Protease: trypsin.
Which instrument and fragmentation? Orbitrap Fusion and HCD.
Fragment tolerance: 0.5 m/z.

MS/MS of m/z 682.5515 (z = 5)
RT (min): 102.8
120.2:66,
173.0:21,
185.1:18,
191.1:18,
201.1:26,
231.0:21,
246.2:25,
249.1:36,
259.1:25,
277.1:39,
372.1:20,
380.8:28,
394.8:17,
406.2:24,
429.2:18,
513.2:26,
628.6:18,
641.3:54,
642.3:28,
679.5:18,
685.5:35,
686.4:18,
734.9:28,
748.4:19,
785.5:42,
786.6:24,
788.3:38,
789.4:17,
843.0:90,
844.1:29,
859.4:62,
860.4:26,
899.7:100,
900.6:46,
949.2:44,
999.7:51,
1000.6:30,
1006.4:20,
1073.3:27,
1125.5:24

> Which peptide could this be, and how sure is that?
LRQDQFAFEEFTVLDTVIMGHKELWEVK (0.99)

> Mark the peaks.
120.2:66 F immonium,
173.0:21 ?,
185.1:18 ?,
191.1:18 ?,
201.1:26 ?,
231.0:21 ?,
246.2:25 y2,
249.1:36 ?,
259.1:25 ?,
277.1:39 ?,
372.1:20 ?,
380.8:28 ?,
394.8:17 b6(2+),
406.2:24 ?,
429.2:18 ?,
513.2:26 b4,
628.6:18 ?,
641.3:54 b5,
642.3:28 b5+i,
679.5:18 ?,
685.5:35 y11(2+),
686.4:18 ?,
734.9:28 y12(2+),
748.4:19 ?,
785.5:42 y13(2+),
786.6:24 ?,
788.3:38 b6,
789.4:17 b6+i,
843.0:90 y14(2+),
844.1:29 ?,
859.4:62 b7,
860.4:26 b7+i,
899.7:100 y15(2+),
900.6:46 ?,
949.2:44 y16(2+),
999.7:51 y17(2+),
1000.6:30 ?,
1006.4:20 b8,
1073.3:27 y18(2+),
1125.5:24 y9

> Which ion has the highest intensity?
m/z 899.7: y15(2+), the last 15 residues (LDTVIMGHKELWEVK), charge 2+.